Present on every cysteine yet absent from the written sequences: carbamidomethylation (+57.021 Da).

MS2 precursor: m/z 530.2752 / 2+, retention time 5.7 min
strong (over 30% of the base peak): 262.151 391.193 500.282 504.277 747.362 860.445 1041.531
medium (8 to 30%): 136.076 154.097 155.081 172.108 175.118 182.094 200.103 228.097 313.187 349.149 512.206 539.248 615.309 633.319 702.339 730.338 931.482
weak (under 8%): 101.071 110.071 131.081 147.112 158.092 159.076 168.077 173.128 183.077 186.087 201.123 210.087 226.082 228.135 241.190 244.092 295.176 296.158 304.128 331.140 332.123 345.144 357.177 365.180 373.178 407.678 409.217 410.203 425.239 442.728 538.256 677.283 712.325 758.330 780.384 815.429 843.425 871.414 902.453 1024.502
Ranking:
1) QALNEIESR [almost certain]
Modified residues: none
Elemental formula: C43H74N14O17
Calculated mass: 1058.5356 Da
Mass error: +0.2 ppm
Explained intensity: 57%
Cleavages seen: 8 of 8
Measured neutral mass: 1058.536 Da
Ions assigned:
- 175.118: y1
- 262.151: y2
- 391.193: y3
- 504.277: y4
- 633.319: y5
- 747.362: y6
- 860.445: y7
- 931.482: y8
- 200.103: b2
- 313.187: b3
- 158.092: y1-NH3
- 373.178: y3-H2O
- 615.309: y5-H2O
- 730.338: y6-NH3
- 365.180: y6-H2O++
- 843.425: y7-NH3
- 182.094: b2-H2O
- 183.077: b2-NH3
- 295.176: b3-H2O
- 296.158: b3-NH3
- 409.217: b4-H2O
- 410.203: b4-NH3
- 538.256: b5-H2O
- 539.248: b5-NH3
- 780.384: b7-H2O
- 101.071: a1
- 172.108: a2
- 226.082: internal NE-H2O
- 228.135: internal LN
- 244.092: internal NE
- 357.177: internal LNE

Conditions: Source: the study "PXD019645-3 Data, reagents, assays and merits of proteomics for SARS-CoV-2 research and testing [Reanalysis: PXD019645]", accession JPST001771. Cell lysates digested, peptides fractionated into many fractions (possibly stable isotope labelled), analysed by LC-MS/MS on an Orbitrap Fusion Lumos; reanalysed with MaxQuant. Protein cleavage by trypsin. Instrument = Orbitrap Fusion Lumos.